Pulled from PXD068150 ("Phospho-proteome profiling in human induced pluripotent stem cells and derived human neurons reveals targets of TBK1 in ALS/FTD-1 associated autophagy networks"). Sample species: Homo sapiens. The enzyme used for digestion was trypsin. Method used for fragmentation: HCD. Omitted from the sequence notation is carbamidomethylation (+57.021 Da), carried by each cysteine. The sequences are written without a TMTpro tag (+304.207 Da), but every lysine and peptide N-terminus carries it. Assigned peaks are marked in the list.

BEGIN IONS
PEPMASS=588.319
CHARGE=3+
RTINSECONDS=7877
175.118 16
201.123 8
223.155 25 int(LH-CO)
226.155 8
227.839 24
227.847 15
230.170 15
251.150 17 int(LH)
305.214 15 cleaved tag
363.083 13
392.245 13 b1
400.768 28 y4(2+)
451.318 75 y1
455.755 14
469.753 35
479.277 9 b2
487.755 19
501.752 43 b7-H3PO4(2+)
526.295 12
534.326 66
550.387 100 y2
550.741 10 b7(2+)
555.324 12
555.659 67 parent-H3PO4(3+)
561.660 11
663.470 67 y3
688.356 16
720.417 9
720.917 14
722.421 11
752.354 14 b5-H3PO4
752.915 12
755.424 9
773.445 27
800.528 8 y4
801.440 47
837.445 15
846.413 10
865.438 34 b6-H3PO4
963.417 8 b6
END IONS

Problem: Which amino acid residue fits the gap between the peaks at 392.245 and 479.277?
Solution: Observed difference: 87.032. Matching residue: serine (S). Residue mass: 87.032.

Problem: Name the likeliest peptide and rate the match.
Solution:
#1 SSM(ox)S(ph)GLHLVK [probable, 95%]